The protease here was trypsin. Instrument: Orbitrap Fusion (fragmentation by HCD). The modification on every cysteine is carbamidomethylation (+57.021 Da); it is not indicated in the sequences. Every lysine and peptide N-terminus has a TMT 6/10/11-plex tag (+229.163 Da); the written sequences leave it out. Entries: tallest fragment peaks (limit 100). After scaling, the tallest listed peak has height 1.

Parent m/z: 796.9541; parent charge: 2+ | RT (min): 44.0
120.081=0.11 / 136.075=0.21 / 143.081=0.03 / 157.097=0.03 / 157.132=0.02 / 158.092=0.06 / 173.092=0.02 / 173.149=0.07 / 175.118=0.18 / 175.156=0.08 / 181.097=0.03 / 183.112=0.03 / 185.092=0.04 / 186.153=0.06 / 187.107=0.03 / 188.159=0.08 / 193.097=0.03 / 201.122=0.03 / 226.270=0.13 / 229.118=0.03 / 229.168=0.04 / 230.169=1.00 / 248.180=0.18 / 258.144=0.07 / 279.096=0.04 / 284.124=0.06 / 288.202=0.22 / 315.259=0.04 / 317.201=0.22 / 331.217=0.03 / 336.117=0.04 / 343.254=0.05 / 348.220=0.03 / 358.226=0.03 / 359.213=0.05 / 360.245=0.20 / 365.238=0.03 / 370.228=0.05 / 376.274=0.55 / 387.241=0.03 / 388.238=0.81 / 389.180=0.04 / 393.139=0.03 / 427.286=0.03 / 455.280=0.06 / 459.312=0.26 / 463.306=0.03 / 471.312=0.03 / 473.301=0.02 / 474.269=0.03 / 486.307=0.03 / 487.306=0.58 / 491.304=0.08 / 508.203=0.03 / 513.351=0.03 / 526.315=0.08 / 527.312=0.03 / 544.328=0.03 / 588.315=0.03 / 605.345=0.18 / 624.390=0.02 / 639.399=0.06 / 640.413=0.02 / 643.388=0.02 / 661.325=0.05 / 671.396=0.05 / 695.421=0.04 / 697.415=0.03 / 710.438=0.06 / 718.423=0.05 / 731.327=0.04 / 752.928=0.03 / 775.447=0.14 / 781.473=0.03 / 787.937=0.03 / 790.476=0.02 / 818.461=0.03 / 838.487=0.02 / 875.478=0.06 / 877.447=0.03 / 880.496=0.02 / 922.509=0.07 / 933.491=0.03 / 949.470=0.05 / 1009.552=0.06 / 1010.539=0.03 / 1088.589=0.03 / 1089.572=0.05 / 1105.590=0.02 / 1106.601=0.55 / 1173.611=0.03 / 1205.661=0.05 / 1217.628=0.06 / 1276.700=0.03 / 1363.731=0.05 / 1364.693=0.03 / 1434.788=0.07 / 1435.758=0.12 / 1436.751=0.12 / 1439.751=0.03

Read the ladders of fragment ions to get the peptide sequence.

At charge 2+, a precursor m/z of 796.9541 gives a neutral mass of 1591.894 Da.

Series: y; read from: C-terminus; start: water plus a proton (19.018):
y1 376.274: +357.256 = K(+229.16)
y2 491.304: +115.030 = D
y3 605.345: +114.041 = N
y4 718.423: +113.078 = L/I
y5 775.447: +57.024 = G
y6 922.509: +147.062 = F
y7 1009.552: +87.043 = S
y8 1106.601: +97.049 = P
y9 1205.661: +99.060 = V
y10 1276.700: +71.039 = A
Between the last y ion and the whole peptide (MH+): 316.20 = S with the terminal +229.16

b ladder, read from the N-terminal end, beginning with a proton (1.007):
b1 317.201: +316.194 = S with the terminal +229.16
b2 388.238: +71.037 = A
b3 487.306: +99.068 = V
b5 671.396: +184.090 = a gap that fits P + S (order open)
b6 818.461: +147.065 = F
b7 875.478: +57.017 = G
b ion 1217.628: +342.150 = an unassigned stretch
From the last b ion to the whole peptide (MH+ - H2O): 357.26 = K(+229.16)

The matched sequence, SAVPSFGINDK, has a theoretical mass of 1591.898 Da. The masses do not tell L from I, so that choice is not read from the ladders.

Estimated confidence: 99%
Marked peaks:
y1 376.274
y2 491.304
y3 605.345
y4 718.423
y5 775.447
y6 922.509
y7 1009.552
y8 1106.601
y9 1205.661
y10 1276.700
b1 317.201
b2 388.238
b3 487.306
b5 671.396
b6 818.461
b7 875.478
b10 1217.628
y2-NH3 474.269
y3-NH3 588.315
y8-H2O 1088.589
y8-NH3 1089.572
b2-H2O 370.228
a2 360.245
a3 459.312
precursor-H2O++ 787.937
internal-PS-CO 157.097
internal-PS 185.092
internal-PSFG 389.180
imm F 120.081
whole tag 230.169